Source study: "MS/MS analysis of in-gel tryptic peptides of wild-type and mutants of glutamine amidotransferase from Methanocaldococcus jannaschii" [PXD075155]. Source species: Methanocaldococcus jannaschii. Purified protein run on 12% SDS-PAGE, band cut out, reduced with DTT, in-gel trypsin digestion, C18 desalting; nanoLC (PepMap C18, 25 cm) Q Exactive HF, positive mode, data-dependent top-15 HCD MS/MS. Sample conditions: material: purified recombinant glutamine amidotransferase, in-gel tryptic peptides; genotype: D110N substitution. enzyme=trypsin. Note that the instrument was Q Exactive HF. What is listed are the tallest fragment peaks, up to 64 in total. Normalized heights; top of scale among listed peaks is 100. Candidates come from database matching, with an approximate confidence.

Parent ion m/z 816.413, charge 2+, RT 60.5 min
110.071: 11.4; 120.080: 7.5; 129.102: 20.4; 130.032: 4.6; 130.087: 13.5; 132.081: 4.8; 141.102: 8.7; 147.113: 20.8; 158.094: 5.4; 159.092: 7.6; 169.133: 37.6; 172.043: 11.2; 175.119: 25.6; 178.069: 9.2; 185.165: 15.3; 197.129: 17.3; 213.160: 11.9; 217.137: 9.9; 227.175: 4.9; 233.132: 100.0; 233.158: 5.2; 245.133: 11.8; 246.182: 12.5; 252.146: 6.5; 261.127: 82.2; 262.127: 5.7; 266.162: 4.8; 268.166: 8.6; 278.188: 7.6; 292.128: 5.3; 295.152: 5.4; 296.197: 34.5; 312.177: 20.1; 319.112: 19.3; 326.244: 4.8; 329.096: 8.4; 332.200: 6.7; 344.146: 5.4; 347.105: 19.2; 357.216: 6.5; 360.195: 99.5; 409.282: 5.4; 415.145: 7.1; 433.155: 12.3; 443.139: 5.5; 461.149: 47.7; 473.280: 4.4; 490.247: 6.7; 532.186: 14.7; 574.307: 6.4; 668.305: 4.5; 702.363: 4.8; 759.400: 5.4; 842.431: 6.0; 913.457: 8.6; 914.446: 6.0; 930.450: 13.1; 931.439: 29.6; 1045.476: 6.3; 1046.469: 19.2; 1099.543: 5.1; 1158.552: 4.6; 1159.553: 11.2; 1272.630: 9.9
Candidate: M(ox)IVILDN(deam)GGQYVHR
Assignment confidence: probable, 90%
Modifications: oxidation on M1 and deamidation on N7
Theoretical neutral mass: 1630.8137 Da
Protein: GMP synthase [glutamine-hydrolyzing] subunit A (guaAA, Q58970)
Position in protein: 1-14
Species: Methanocaldococcus jannaschii
Observed mass: 1630.811 Da
Explained peaks: 110.071 = immonium H | 158.094 = y1-NH3 | 175.119 = y1 | 185.165 = internal-IV-CO | 197.129 = b2-CH4SO | 213.160 = internal-IV | 227.175 = internal-IL | 233.132 = a2 | 261.127 = b2 | 292.128 = internal-QY | 295.152 = y2-NH3 | 296.197 = b3-CH4SO | 312.177 = y2 | 326.244 = internal-IVI | 332.200 = a3 | 344.146 = internal-LDN(deam) | 360.195 = b3 | 409.282 = b4-CH4SO | 473.280 = b4 | 574.307 = y4 | 702.363 = y5 | 759.400 = y6 | 930.450 = b9 | 931.439 = y8 | 1046.469 = y9 | 1159.553 = y10 | 1272.630 = y11